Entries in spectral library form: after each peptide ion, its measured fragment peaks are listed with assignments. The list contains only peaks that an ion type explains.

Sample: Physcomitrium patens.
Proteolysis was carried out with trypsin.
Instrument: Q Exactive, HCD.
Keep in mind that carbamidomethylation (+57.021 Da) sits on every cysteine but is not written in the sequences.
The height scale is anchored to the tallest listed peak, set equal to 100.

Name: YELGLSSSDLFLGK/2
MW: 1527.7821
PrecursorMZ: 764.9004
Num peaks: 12
102.055 8 E immonium
120.081 7 F immonium
129.102 9 y1-H2O
136.076 100 Y immonium
204.134 17 y2
265.118 59 a2
293.112 67 b2
317.216 21 y3
464.286 14 y4
866.458 11 y8
953.489 30 y9
1123.595 21 y11
Certainty: high

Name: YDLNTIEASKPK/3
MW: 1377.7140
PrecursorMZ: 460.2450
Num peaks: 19
102.055 14 E immonium
129.102 62 y1-H2O
130.087 9 y1-NH3
136.076 100 Y immonium
147.113 8 y1
226.154 10 y2-H2O
244.165 34 y2
251.102 15 a2
279.097 22 b2
321.184 11 y6-H2O++
329.182 10 internal LNT
392.182 9 b3
444.207 8 internal DLNT
530.331 29 y5
589.258 8 b5-H2O
607.272 10 b5
641.364 10 y6-H2O
659.371 56 y6
772.447 10 y7
Certainty: high

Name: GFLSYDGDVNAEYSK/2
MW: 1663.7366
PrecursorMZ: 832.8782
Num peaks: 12
120.081 48 F immonium
136.076 47 Y immonium
177.102 100 a2
205.098 91 b2
217.118 58 y2-NH3
318.181 47 b3
711.323 46 y6
810.392 53 y7
982.439 46 y9
1097.476 58 y10
1260.525 60 y11
1347.556 65 y12
Certainty: high